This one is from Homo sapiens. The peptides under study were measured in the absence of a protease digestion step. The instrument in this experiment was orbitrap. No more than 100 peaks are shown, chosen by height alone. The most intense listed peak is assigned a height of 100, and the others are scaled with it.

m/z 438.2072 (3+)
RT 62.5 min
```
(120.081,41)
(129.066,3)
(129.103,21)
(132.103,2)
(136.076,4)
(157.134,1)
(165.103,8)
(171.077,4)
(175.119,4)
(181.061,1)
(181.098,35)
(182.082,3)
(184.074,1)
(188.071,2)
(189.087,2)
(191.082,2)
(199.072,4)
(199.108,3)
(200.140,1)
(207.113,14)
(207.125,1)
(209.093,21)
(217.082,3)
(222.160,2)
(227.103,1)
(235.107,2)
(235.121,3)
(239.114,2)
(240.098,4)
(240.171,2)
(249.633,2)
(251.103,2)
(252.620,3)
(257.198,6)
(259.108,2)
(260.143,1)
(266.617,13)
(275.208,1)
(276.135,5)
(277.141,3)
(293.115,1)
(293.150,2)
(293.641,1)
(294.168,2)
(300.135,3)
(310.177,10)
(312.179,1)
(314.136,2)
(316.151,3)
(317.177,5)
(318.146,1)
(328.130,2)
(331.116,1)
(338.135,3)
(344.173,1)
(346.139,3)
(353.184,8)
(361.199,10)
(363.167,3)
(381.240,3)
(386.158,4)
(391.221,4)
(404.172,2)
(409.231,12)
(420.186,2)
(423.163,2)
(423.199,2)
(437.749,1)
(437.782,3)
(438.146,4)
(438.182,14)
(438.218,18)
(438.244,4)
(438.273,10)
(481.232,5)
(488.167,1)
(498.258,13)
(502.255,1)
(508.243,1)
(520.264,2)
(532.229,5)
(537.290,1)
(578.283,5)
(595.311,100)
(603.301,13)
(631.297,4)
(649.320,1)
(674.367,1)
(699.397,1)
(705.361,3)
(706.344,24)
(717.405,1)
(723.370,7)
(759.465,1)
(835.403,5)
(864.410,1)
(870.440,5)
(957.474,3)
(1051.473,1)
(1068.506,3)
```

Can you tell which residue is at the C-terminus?
Tryptophan [W].

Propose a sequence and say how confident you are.
EPESFQPHRW
Est. probability: 0.99
Not ruled out: none found

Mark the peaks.
361.199 y2, 498.258 y3, 249.633 y3++, 595.311 y4, 723.370 y5, 870.440 y6, 957.474 y7, 227.103 b2, 344.173 y2-NH3, 481.232 y3-NH3, 578.283 y4-NH3, 706.344 y5-NH3, 1068.506 y8-H2O, 209.093 b2-H2O, 338.135 b3-H2O, 199.108 a2, 189.087 internal-ES-CO, 199.072 internal-ES-H2O, 207.113 internal-SF-CO, 207.125 internal-PH-CO, 217.082 internal-ES, 235.107 internal-SF, 235.121 internal-PH, 276.135 internal-FQ, 294.168 internal-HR, 314.136 internal-PES, 363.167 internal-SFQ, 391.221 internal-PHR, 120.081 immonium F

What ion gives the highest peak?
The annotation at m/z 595.311 is y4, which stands for the last 4 residues (PHRW), charge 1+.

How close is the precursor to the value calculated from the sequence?
A theoretical m/z of 438.2072 puts the error at +0.1 ppm.

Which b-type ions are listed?
b2.